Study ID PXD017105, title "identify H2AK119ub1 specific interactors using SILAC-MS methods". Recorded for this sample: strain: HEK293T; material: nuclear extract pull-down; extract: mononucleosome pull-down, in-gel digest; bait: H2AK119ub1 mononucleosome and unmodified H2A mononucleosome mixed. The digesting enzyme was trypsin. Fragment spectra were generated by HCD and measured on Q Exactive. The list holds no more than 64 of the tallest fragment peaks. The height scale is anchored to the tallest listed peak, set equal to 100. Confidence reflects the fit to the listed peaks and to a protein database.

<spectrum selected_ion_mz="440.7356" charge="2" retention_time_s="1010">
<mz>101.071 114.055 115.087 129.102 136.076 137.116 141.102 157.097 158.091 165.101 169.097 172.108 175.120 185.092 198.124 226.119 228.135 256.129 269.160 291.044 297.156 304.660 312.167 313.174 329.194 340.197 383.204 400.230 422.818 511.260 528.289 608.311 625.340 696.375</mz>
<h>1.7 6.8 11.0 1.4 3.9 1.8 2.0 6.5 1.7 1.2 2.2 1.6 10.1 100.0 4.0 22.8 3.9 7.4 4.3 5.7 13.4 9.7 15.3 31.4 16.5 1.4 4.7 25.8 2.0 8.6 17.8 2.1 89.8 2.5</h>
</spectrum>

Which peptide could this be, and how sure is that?
[Acetyl]-AAAPQAPGR
Confidence: firm

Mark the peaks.
185.092 [b2], 625.340 [y6], 313.174 [y6^2], 400.230 [y4], 226.119 [internal-PQ], 528.289 [y5], 329.194 [y3], 312.167 [y3-NH3], 297.156 [internal-APQ], 175.120 [y1], 304.660 [y6-NH3^2], 511.260 [y5-NH3], 256.129 [b3], 114.055 [b1], 157.097 [a2], 383.204 [y4-NH3], 198.124 [internal-PQ-CO], 228.135 [a3], 696.375 [y7], 169.097 [internal-AP], 608.311 [y6-NH3], 141.102 [internal-AP-CO], 101.071 [immonium Q], 158.091 [y1-NH3]

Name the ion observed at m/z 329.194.
The peak at m/z 329.194 is assigned to y3, which represents the last 3 residues (PGR), charge 1+.

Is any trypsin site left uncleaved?
It has none.

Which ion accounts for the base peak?
It is b2 at m/z 185.092: the first 2 residues (AA), charge 1+.